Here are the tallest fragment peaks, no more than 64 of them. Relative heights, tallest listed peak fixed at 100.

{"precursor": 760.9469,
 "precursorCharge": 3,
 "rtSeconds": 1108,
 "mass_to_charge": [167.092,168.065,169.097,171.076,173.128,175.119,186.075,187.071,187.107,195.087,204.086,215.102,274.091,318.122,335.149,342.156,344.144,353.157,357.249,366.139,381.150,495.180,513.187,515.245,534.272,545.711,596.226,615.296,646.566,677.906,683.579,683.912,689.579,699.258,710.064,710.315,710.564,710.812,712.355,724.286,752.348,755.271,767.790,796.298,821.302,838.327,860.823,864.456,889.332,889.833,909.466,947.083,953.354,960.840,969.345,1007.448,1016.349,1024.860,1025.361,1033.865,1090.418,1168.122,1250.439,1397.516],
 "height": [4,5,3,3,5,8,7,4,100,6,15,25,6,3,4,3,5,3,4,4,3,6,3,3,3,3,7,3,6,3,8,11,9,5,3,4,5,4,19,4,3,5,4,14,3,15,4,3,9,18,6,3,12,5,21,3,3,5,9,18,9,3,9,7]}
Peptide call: DVEC(+57.02)GEGHFC(+57.02)HDNQTC(+57.02)C(+57.02)R (0.99)
PTMs: carbamidomethylation on C4, carbamidomethylation on C10, carbamidomethylation on C16 and carbamidomethylation on C17
Molecular formula: C87H129N31O34S4
Precursor mass error: -0.5 ppm
Cleavages seen: 16 of 17
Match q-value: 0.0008
Observed mass: 2279.819 Da
Order not fixed by the main ion series: D1-V2
Fragment matches: {"int. GH-CO": 167.09, "y1": 175.12, "int. GE": 187.07, "a2": 187.11, "int. GH": 195.09, "b2": 215.10, "y2-NH3": 318.12, "y2": 335.15, "int. GHF": 342.16, "b3": 344.14, "int. GEGH": 381.15, "y3": 495.18, "y8++": 545.71, "y4": 596.23, "y15+++": 646.57, "y16+++": 689.58, "y10++": 699.26, "y5": 724.29, "parent-NH3+++": 755.27, "y11++": 767.79, "y12++": 796.30, "y6-NH3": 821.30, "y6": 838.33, "y13++": 860.82, "y14++": 889.33, "y14++ isotope": 889.83, "y7": 953.35, "y15-NH3++": 960.84, "y15++": 969.35, "y16-H2O++": 1024.86, "y16-NH3++": 1025.36, "y16++": 1033.87, "y8": 1090.42, "y9": 1250.44, "y10": 1397.52}

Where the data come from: Protease: trypsin. For these spectra the fragmentation method was HCD.